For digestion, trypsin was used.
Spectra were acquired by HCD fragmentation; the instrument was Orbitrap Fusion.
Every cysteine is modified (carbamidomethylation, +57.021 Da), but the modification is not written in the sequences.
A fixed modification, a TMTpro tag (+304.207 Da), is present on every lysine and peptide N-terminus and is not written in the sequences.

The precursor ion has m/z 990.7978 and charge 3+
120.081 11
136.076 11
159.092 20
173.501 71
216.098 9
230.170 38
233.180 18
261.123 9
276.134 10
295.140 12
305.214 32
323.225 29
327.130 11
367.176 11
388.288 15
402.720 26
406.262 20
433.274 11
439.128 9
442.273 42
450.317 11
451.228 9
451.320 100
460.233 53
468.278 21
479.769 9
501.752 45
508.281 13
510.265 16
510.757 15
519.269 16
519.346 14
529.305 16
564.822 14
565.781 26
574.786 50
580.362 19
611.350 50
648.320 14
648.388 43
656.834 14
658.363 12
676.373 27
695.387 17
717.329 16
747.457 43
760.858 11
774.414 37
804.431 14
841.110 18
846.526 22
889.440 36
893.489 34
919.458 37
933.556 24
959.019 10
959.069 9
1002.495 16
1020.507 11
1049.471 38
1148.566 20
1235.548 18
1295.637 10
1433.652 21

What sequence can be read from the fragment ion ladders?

Precursor neutral mass is 2969.372 Da (m/z 990.7978, charge state 3+).

The y-ion series, read from the C-terminus, with a start of 19.018 (water plus a proton):
y1 451.320: +432.302 = K(+304.21)
y2 611.350: +160.030 = C(+57.02)
y3 774.414: +163.064 = Y
y4 889.440: +115.026 = D
y5 1049.471: +160.031 = C(+57.02)
y6 1235.548: +186.077 = W
y8 1433.652: +198.104 = a gap, perhaps P + T
Subtracting the last y ion from MH+: 1536.73 = a gap of unknown composition

Series: b; read from: N-terminus; start: a proton (1.007):
b1 442.273: +441.266 = H with the terminal +304.21
b2 529.305: +87.032 = S
b3 676.373: +147.068 = F
b4 804.431: +128.058 = Q
b5 919.458: +115.027 = D
b6 1020.507: +101.049 = T
b7 1148.566: +128.059 = Q
b8 1295.637: +147.071 = F

Given the precursor mass, the b ion at 1295.637 and the y ion at 1433.652 break bonds that are 242.10 apart: a gap, perhaps N + Q

These steps get as far as HSFQDTQF{242.10}{198.104}WCDYCK, leaving the gaps open.

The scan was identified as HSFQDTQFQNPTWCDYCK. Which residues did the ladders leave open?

QN weighs 242.102, for the gap of 242.10.
PT weighs 198.100, for the gap of 198.104.
Total: 2969.372 Da calculated, 2969.372 Da from the precursor.

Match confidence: near certain
Fragment assignments:
  120.081 F immonium
  136.076 Y immonium
  159.092 W immonium
  276.134 int FQ
  305.214 tag ion
  402.720 b4^2+
  439.128 int CDY
  442.273 b1
  451.228 b5-18^2+
  451.320 y1
  460.233 b5^2+
  501.752 b6-18^2+
  510.757 b6^2+
  529.305 b2
  565.781 b7-18^2+
  574.786 b7^2+
  611.350 y2
  648.320 b8^2+
  658.363 b3-18
  676.373 b3
  717.329 y8^2+
  760.858 b10-17^2+
  774.414 y3
  804.431 b4
  889.440 y4
  919.458 b5
  1002.495 b6-18
  1020.507 b6
  1049.471 y5
  1148.566 b7
  1235.548 y6
  1295.637 b8
  1433.652 y8